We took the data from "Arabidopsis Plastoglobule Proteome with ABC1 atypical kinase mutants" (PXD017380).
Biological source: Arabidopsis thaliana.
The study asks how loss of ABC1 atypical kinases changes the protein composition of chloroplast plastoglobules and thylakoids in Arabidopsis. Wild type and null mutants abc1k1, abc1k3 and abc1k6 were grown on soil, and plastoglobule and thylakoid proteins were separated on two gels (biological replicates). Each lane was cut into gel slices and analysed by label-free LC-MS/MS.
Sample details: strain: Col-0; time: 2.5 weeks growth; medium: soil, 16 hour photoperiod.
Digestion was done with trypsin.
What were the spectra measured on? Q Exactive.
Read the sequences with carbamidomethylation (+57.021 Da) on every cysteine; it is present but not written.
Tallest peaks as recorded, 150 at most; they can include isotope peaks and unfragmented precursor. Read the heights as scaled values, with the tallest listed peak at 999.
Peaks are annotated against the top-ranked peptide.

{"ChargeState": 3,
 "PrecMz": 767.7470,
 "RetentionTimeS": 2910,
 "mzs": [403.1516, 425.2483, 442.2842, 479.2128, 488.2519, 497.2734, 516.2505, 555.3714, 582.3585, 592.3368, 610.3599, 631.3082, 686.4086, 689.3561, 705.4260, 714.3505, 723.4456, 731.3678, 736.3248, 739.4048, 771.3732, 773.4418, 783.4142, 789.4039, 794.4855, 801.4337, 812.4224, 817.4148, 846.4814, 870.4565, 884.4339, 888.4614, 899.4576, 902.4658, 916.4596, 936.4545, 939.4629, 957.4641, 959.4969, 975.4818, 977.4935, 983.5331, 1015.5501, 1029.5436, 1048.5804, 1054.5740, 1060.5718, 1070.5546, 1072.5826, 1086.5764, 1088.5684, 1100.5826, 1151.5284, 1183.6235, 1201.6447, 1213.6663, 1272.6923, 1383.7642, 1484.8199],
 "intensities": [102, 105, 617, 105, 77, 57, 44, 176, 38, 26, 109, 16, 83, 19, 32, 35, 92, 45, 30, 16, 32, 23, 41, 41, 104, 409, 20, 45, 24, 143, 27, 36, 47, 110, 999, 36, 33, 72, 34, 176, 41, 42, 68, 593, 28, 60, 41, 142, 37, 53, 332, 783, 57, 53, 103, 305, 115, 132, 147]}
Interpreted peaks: 425.2483 -> y(4)-17; 442.2842 -> y(4); 479.2128 -> b(4); 497.2734 -> int PLQTG; 610.3599 -> int PLQTGL; 686.4086 -> y(6); 689.3561 -> b(6); 783.4142 -> y(7)-18; 801.4337 -> y(7); 817.4148 -> b(7); 916.4596 -> y(8); 957.4641 -> b(9)-18; 975.4818 -> b(9); 1029.5436 -> y(9); 1060.5718 -> a(10); 1070.5546 -> b(10)-18; 1088.5684 -> b(10); 1100.5826 -> y(10); 1201.6447 -> b(11); 1213.6663 -> y(11); 1272.6923 -> b(12); 1383.7642 -> y(13); 1484.8199 -> y(14)
Suggested sequence: SVYEPLQTGLIAIDS(+27.99)MIPIGR (very likely, 90%)
Modified residues: formylation on S15 | Calculated mass: 2300.2086 Da | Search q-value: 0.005 | Protein match: ATP synthase subunit alpha, chloroplastic (atpA, P56757) | Location: 142-162 | Neutral mass: 2300.219 Da | Stretches of unproven order: S1-E4, P5-L6, M16-I17, P18-R21